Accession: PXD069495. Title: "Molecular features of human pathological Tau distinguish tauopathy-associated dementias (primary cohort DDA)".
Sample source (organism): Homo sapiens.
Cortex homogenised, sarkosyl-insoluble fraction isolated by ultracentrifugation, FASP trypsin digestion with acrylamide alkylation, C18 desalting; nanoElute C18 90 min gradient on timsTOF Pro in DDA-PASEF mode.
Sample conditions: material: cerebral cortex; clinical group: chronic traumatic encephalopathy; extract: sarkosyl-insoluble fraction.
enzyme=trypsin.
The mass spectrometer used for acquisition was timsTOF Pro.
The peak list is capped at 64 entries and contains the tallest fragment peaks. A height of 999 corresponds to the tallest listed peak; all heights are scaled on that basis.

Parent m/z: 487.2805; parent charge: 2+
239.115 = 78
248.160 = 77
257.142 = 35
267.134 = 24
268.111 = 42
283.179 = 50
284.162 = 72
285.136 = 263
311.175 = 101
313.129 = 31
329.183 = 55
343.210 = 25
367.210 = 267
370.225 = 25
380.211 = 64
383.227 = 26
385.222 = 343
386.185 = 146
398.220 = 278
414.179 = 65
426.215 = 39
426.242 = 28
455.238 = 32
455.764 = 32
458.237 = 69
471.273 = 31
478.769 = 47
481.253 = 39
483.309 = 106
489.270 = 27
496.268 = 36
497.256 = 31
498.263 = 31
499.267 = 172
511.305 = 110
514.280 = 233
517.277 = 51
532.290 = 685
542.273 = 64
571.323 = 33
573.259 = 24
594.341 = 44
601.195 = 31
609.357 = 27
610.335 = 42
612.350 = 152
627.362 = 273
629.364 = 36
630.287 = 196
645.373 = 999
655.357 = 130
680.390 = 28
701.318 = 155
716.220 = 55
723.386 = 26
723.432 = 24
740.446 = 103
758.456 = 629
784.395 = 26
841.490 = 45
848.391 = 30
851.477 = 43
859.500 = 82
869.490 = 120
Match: NTIIFHTK
Conf.: 99%
Modifications: none
Chemical formula: C45H72N12O12
Calculated mass: 972.5393 Da
Error: +7.4 ppm
Share of listed intensity explained: 69%
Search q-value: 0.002
Observed mass: 972.546 Da
Cleavage: one end was not made by the enzyme
Order not shown by the fragments: T7-K8
Labelled peaks: [(248.16, "y2"), (385.22, "y3"), (532.29, "y4"), (645.37, "y5"), (758.46, "y6"), (859.50, "y7"), (329.18, "b3"), (367.21, "y3-H2O"), (514.28, "y4-H2O"), (627.36, "y5-H2O"), (740.45, "y6-H2O"), (841.49, "y7-H2O"), (311.18, "b3-H2O"), (571.32, "b5-H2O"), (478.77, "precursor-NH3++"), (239.12, "HT internal"), (257.14, "FH-CO internal"), (285.14, "FH internal"), (386.19, "FHT internal"), (398.22, "IFH internal"), (499.27, "IFHT internal"), (511.31, "IIFH internal")]